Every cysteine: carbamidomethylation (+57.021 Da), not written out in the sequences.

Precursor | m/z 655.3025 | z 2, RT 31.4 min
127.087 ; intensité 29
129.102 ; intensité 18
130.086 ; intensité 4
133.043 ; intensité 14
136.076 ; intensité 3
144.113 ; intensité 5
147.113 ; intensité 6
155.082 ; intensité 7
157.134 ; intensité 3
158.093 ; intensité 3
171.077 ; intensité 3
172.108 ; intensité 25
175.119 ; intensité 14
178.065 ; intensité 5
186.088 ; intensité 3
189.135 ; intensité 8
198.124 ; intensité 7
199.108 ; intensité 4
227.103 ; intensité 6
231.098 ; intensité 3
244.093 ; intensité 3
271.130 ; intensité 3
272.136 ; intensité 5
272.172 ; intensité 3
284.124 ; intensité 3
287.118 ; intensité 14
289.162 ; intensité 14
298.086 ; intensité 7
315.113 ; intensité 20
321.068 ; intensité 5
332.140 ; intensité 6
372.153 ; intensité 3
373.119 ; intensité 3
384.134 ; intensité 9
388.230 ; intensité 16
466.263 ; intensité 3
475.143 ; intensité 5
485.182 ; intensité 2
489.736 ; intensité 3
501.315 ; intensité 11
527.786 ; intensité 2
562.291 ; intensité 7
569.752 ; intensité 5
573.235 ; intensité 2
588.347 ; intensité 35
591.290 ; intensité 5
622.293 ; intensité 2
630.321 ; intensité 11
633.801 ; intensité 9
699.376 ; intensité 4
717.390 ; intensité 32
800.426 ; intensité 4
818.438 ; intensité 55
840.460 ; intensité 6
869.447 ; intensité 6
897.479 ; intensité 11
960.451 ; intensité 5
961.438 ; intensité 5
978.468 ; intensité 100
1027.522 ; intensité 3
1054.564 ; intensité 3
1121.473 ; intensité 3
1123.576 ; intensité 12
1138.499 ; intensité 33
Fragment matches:
133.04  Imm-C(cam)
144.11  a1
158.09  y1-NH3
172.11  b1
175.12  y1
231.10  TE internal
272.14  y2-NH3
289.16  y2
315.11  b2-NH3
321.07  CC internal
332.14  b2
388.23  y3
475.14  b3-NH3
489.74  y8 2+
501.32  y4
569.75  y9 2+
588.35  y5
699.38  y6-H2O
717.39  y6
800.43  y7-H2O
818.44  y7
960.45  y8-H2O
961.44  y8-NH3
978.47  y8
1121.47  y9-NH3
1138.50  y9
Plausible peptides:
#1 [+43.0058]-KCCTESLVNR, probability 99%
Calculated mass: 1308.5915 Da; Matched intensity: 64%; Backbone bonds with an ion: 9 of 9; Protein: Albumin (ALB, P02768); Stretches of unproven order: none

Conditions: Sample from Homo sapiens. Sample details: clinical group: histologically normal; time: fetal; material: gut; extract: basic reversed-phase peptide fractionation; method: basic reversed-phase fractionation, LTQ Orbitrap Elite; fraction: 22. Fragmentation type: HCD.